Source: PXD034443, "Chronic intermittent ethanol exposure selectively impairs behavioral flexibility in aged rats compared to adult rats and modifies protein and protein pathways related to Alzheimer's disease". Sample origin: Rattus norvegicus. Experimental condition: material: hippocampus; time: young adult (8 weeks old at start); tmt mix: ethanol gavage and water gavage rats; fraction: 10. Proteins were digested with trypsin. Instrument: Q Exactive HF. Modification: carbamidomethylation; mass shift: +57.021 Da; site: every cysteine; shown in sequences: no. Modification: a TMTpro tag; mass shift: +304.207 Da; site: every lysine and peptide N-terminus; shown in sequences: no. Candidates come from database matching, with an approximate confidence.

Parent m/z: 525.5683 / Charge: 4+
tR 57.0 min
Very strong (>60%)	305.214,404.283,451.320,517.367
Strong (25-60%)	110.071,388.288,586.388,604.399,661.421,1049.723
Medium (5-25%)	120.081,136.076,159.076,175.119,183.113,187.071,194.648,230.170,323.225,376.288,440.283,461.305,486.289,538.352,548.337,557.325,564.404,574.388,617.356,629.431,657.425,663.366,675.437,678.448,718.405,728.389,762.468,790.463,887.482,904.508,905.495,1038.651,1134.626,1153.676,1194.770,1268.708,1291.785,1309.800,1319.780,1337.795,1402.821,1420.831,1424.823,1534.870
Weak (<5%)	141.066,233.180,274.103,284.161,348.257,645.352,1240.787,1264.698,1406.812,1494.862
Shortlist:
- VLSADDKTN(-17.03)IK - 0.70
Annotation: 141.066 (int(SA-H2O)); 159.076 (int(SA)); 187.071 (int(AD)); 274.103 (int(SAD)); 305.214 (tag ion); 376.288 (a1); 404.283 (b1); 451.320 (y1); 517.367 (b2); 548.337 (int(DK)); 564.404 (y2); 586.388 (b3-H2O); 604.399 (b3); 657.425 (b4-H2O); 661.421 (y3); 663.366 (int(DDK)); 675.437 (b4); 762.468 (y4); 790.463 (b5); 887.482 (b6-H2O); 905.495 (b6); 1194.770 (y5); 1291.785 (y6-H2O); 1309.800 (y6); 1319.780 (b7-H2O); 1337.795 (b7); 1406.812 (y7-H2O); 1420.831 (b8-H2O); 1424.823 (y7)